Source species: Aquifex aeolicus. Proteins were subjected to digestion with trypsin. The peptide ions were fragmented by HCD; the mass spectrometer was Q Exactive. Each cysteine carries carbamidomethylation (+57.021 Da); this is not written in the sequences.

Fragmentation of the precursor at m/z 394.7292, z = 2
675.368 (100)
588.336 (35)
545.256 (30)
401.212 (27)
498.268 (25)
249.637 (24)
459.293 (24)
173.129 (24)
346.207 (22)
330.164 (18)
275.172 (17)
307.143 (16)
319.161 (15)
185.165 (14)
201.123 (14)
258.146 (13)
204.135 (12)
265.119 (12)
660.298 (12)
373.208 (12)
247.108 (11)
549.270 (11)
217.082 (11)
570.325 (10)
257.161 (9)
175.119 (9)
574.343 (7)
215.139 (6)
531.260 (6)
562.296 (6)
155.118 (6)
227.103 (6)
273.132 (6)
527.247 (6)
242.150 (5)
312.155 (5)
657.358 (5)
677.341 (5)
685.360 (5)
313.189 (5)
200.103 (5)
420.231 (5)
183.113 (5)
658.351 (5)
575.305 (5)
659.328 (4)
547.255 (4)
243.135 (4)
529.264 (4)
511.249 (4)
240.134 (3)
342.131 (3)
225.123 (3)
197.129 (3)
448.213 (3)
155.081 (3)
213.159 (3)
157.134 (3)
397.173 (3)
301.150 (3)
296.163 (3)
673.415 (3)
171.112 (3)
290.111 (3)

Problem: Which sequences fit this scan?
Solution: LSELAQK, probability 0.99

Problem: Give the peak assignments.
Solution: 173.129 a_2, 183.113 b_2-H2O, 200.103 int(AQ), 201.123 b_2, 215.139 int(EL-CO), 217.082 int(SE), 225.123 int(EL-H2O), 243.135 int(EL), 257.161 y_2-H2O, 258.146 y_2-NH3, 275.172 y_2, 312.155 b_3-H2O, 313.189 int(LAQ), 330.164 b_3, 346.207 y_3, 459.293 y_4, 570.325 y_5-H2O, 588.336 y_5, 657.358 y_6-H2O, 675.368 y_6